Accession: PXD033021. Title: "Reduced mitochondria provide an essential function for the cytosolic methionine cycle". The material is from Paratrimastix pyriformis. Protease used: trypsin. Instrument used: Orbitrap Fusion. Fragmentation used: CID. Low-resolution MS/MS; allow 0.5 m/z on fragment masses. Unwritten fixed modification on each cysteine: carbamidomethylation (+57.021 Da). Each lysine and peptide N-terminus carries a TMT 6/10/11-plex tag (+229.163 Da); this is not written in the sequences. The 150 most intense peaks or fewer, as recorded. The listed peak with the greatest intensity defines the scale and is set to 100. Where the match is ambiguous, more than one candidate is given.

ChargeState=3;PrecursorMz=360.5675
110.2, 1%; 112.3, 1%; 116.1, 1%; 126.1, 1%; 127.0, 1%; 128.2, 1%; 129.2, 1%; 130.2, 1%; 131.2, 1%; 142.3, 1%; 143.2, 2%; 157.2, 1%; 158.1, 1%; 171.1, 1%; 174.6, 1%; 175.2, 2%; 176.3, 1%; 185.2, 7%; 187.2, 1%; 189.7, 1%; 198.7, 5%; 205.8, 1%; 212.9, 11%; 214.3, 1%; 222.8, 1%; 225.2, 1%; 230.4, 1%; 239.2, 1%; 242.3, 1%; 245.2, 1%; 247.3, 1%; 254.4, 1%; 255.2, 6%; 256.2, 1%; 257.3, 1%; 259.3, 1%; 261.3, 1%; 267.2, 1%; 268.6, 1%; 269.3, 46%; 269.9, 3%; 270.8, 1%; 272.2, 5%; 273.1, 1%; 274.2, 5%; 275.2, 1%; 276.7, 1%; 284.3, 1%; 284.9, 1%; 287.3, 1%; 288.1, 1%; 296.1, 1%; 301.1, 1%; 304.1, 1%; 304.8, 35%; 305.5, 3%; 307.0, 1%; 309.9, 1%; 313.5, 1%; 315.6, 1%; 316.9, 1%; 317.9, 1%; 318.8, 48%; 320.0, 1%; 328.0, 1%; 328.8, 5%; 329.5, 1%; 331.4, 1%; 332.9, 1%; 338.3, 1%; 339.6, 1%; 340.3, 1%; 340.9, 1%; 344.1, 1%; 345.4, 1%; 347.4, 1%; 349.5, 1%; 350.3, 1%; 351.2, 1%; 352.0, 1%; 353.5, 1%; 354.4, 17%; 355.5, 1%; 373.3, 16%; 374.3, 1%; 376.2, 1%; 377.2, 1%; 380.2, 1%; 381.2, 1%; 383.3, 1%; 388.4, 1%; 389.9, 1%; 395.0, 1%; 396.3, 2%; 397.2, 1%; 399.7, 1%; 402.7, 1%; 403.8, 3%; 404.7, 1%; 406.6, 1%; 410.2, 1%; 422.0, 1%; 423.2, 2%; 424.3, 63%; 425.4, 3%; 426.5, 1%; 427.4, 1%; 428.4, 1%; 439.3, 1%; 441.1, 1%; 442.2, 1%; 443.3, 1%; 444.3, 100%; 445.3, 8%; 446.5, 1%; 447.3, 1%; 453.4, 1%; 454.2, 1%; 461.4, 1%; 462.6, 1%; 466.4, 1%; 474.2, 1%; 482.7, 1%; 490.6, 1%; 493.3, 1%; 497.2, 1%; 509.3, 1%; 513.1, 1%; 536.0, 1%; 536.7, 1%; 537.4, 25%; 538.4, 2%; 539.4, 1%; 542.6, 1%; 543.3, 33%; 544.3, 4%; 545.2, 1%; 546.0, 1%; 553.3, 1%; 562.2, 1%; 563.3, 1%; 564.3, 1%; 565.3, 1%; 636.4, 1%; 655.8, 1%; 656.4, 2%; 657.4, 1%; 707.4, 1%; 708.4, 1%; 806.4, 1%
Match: GHLVAVVR (prob. 0.99)
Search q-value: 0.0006
Protein: CYRIA/CYRIB Rac1 binding domain-containing protein (PAPYR_10891, A0ABQ8UC67)
Fragment matches: y1 at 175.2 | b2^2+ at 212.9 | b3^2+ at 269.3 | y5^2+ at 272.2 | y2 at 274.2 | b4^2+ at 318.8 | y6^2+ at 328.8 | b5^2+ at 354.4 | y3 at 373.3 | y3 isotope at 374.3 | b6^2+ at 403.8 | b2 at 424.3 | b2 isotope at 425.4 | y4 at 444.3 | y4 isotope at 445.3 | b3 at 537.4 | b3 isotope at 538.4 | y5 at 543.3 | y5 isotope at 544.3